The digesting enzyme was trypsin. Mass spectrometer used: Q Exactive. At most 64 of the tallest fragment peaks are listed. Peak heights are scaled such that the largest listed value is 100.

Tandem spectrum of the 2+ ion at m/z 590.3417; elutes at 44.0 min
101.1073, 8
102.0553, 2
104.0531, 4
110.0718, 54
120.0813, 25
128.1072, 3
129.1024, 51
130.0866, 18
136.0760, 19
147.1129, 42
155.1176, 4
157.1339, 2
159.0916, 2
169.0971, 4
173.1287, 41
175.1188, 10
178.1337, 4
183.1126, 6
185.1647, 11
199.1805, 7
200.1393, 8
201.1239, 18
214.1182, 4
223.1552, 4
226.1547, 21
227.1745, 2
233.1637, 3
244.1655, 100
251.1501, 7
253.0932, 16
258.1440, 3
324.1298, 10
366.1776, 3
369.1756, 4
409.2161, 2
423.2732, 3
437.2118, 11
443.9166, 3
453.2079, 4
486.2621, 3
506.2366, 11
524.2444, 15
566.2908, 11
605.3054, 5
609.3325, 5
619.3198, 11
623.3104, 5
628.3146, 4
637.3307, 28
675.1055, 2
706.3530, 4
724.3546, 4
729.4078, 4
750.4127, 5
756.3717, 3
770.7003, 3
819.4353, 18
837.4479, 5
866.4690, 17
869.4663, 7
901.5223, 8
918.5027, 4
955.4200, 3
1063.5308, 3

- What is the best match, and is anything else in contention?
  LSLHDAISVPK (99%)

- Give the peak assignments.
  147.1129 y1 | 244.1655 y2 | 729.4078 y7 | 866.4690 y8 | 201.1239 b2 | 566.2908 b5 | 637.3307 b6 | 750.4127 b7 | 837.4479 b8 | 129.1024 y1-H2O | 130.0866 y1-NH3 | 226.1547 y2-H2O | 183.1126 b2-H2O | 619.3198 b6-H2O | 819.4353 b8-H2O | 918.5027 b9-H2O | 173.1287 a2 | 609.3325 a6 | 223.1552 int LH-CO | 251.1501 int LH | 253.0932 int HD | 324.1298 int HDA | 366.1776 int LHD | 437.2118 int LHDA | 453.2079 int SLHD | 101.1073 imm. K | 110.0718 imm. H

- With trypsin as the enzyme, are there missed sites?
  The peptide contains none.

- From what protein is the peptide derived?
  Glutathione hydrolase proenzyme (ggt, A0A0B7GPJ9, Treponema phagedenis), residues 509 to 519.

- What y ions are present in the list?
  y1, y2, y7 and y8.

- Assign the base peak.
  The peak at m/z 244.1655 is y2: the last 2 residues (PK), charge 1+.